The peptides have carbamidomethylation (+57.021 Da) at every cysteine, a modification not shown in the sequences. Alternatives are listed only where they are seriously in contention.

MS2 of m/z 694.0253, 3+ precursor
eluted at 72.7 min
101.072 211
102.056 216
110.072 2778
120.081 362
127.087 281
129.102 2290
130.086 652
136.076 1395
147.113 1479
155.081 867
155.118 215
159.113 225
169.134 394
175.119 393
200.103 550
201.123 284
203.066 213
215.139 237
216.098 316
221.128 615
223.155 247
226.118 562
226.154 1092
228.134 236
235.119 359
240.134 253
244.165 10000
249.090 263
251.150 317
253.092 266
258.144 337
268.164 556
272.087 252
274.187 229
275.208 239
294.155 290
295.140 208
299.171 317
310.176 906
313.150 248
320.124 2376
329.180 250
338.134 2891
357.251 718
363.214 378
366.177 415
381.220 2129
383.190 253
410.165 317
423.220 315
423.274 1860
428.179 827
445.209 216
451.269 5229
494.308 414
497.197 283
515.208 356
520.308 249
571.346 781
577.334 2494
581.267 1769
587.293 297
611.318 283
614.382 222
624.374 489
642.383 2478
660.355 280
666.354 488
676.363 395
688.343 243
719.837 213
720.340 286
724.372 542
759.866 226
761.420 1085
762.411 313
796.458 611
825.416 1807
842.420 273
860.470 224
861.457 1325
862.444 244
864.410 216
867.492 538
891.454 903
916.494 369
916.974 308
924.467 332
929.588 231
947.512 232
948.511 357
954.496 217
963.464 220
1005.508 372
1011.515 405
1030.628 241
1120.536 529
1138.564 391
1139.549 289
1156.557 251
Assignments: 147.113: y1+ +K, 310.176: y2+ +Y, 577.334: y5+ +PVA, 724.372: y6+ +M(+15.99), 825.416: y7+ +T, 1011.515: y9+ +SV, 719.837: y14++, 258.144: b2+ +KE, 571.346: b5+ +VTL, 642.383: b6+ +A, 796.458: b8+ +PG, 867.492: b9+ +A, 129.102: y1-H2O+, 130.086: y1-NH3+, 761.420: y7-CH4SO+, 947.512: y9-CH4SO+, 240.134: b2-H2O+, 624.374: b6-H2O+, 1138.564: b12-H2O+, 1139.549: b12-NH3+, 614.382: a6+, 688.343: prec-NH3+++, 216.098: GAS internal, 226.118: APG internal, 268.164: PVA internal, 313.150: PGAS internal, 428.179: PGASD internal, 445.209: VTM(+15.99)P internal, 515.208: PGASDS internal, 102.056: immonium E, 136.076: immonium Y, 720.340: y14++ iso1
Best match: KEVTLAPGASDSVTM(+15.99)PVAYK (confidence 0.99)
PTMs: oxidation on M15
Elemental formula: C91H150N22O31S
Backbone bonds with an ion: 11 of 19
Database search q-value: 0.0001
Protein match: Protein-glutamine gamma-glutamyltransferase K (Tgm1, Q9JLF6)
Protein positions: 633-652
Measured neutral mass: 2079.054 Da
Residues the ladder does not order: K1-E2, V3-L5, P7-G8, S10-D11, S12-V13, P16-A18

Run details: In terms of species, the sample is from Mus musculus. Conditions of this sample: genotype: wild type; material: kidney; extract: integral membrane fraction (carbonate-extracted); time: adult. Digestion: trypsin.